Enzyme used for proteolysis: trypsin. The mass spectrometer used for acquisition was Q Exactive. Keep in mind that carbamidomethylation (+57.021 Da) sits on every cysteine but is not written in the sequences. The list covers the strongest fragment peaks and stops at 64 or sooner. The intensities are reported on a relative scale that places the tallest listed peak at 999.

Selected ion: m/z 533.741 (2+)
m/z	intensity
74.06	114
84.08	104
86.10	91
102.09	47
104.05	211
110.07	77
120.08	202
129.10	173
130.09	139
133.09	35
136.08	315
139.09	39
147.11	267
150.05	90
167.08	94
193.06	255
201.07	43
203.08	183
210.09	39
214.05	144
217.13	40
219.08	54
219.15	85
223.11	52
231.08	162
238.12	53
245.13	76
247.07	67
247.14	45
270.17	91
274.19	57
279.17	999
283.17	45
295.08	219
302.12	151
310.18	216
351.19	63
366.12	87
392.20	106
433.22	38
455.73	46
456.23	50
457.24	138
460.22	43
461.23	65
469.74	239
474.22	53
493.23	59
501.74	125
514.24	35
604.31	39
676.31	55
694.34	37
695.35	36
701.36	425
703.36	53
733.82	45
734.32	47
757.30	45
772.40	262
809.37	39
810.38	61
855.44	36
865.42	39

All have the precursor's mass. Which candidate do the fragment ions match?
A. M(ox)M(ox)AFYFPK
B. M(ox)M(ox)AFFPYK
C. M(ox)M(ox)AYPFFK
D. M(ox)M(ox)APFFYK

D

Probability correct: 99%
Peak assignments:
ion	m/z
y5	701.36
immonium Y	136.08
y1	147.11
y6	772.40
b2	295.08
y2	310.18
immonium M	104.05
immonium F	120.08
y1-H2O	129.10
b2-CH4SO	231.08
b3-CH4SO	302.12
y1-NH3	130.09
y3	457.24
precursor-CH4SO++	501.74
internal PFF	392.20
immonium K-NH3	84.08
b3	366.12
y5++	351.19
b6	757.30
y7++	460.22
y4	604.31
y7-CH4SO	855.44